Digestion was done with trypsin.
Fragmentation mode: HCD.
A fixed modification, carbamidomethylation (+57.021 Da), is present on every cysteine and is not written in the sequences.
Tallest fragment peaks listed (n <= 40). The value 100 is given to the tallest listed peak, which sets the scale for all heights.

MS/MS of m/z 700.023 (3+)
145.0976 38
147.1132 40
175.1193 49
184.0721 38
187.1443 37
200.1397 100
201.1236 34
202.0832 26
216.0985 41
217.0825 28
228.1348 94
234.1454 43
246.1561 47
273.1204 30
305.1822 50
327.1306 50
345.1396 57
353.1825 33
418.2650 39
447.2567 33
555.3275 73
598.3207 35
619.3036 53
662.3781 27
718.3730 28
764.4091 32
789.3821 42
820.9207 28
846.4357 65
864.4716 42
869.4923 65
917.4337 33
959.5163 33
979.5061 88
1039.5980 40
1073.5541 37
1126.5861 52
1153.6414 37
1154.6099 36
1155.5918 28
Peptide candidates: {"AGTDINTSNANGLNSLHLASK": "confident, 99%"}
Formula: C86H144N28O33; Intensity explained: 33%; Backbone bonds with an ion: 10 of 20; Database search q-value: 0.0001; Measured neutral mass: 2097.047 Da; Stretches of unproven order: A1-D4, N6-A10, G12-L13, N14-L16
Fragment annotation: {"y5": 555.3275, "y8": 869.4923, "b4": 345.1396, "b4-H2O": 327.1306, "y3": 305.1822, "y2": 234.1454, "y10": 1039.5980, "y1": 147.1132, "y4": 418.2650, "y11": 1153.6414, "y4-NH3(2+)": 201.1236, "internal-SNA": 273.1204, "y16(2+)": 820.9207}